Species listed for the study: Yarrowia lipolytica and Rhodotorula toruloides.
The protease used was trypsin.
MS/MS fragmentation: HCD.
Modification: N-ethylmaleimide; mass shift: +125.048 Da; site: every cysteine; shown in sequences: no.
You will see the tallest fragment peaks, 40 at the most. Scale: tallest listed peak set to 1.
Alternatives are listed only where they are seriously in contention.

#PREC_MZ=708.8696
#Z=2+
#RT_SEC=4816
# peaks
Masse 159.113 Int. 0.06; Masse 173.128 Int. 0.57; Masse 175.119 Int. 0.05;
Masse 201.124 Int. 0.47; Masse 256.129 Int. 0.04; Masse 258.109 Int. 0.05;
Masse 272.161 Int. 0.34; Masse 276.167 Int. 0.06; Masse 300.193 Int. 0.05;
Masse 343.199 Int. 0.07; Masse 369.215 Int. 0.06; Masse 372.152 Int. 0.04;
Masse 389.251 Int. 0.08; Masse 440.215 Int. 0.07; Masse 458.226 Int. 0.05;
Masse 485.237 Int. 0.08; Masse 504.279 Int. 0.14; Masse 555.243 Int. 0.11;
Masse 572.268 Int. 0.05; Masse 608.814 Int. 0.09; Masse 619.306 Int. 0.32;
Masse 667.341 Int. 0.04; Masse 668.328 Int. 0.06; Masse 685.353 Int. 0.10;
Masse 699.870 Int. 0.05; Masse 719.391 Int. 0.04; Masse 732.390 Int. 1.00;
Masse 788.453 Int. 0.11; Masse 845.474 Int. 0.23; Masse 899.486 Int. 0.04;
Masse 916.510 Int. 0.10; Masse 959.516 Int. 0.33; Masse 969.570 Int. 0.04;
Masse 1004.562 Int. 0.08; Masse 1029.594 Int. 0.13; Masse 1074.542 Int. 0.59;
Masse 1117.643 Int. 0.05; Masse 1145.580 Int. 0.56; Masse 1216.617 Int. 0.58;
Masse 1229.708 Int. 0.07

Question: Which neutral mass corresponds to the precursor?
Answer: 1415.725 Da, which is the difference m/z − 1.00728 multiplied by 2.

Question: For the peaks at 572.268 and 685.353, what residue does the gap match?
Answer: The gap equals 113.085 and corresponds to leucine or isoleucine (L/I), which has a residue mass of 113.084.

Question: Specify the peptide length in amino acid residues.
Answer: Its length is 13 residues.

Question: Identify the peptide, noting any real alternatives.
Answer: SLAADNILDDLTR
Confidence: firm

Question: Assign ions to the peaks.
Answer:
y1 175.119
y2 276.167
y3 389.251
y4 504.279
y5 619.306
y6 732.390
y7 845.474
y8 959.516
y9 1074.542
y10 1145.580
y11 1216.617
y11++ 608.814
b2 201.124
b3 272.161
b4 343.199
b5 458.226
b6 572.268
b7 685.353
b5-H2O 440.215
b6-NH3 555.243
b7-H2O 667.341
b7-NH3 668.328
a2 173.128
p-H2O++ 699.870
internal AAD 258.109
internal AADN 372.152
Apparently also in the isolation window: SLVITAISEAALTK (2+, m/z 708.92): b3 300.193, y7 719.391, y10 1004.562, y11 1117.643